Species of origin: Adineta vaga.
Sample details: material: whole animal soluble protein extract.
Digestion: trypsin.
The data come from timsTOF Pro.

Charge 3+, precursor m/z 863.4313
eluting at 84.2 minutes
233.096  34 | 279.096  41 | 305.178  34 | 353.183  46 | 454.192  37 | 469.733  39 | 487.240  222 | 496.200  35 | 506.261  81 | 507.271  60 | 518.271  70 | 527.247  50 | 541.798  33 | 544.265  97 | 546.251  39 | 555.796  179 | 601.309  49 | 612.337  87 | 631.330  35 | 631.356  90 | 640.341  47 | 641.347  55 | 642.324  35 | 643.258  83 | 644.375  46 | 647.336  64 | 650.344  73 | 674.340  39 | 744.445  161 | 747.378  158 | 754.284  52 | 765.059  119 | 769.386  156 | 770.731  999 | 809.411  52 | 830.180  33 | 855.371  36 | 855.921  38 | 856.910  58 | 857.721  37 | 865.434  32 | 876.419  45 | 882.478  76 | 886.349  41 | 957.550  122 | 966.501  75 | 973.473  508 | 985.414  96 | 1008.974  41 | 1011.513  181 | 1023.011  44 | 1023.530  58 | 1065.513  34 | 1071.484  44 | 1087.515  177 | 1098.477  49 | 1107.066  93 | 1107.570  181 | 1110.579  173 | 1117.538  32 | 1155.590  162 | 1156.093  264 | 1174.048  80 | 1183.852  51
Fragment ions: 770.731: y21^3+; 973.473: y9; 1156.093: y21^2+ 13C; 487.240: y9^2+; 1107.570: y20^2+ 13C; 1087.515: y10; 1155.590: y21^2+; 747.378: y7; 544.265: y10^2+; 1107.066: y20^2+; 650.344: y12^2+; 640.341: internal PPANFL; 876.419: y8; 1023.011: y18^2+; 279.096: b2; 305.178: y3
Rank 1: YDPPANFLEIEVLNPETHGFASK (confidence 0.90)
PTMs: none | Error: +4.9 ppm | Share of listed intensity explained: 49% | Cleavages seen: 9 of 22 | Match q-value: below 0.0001 | Observed mass: 2587.272 Da | Order not fixed by the main ion series: Y1-D2, P4-A5, N6-E11, V12-L13, T17-F20, A21-K23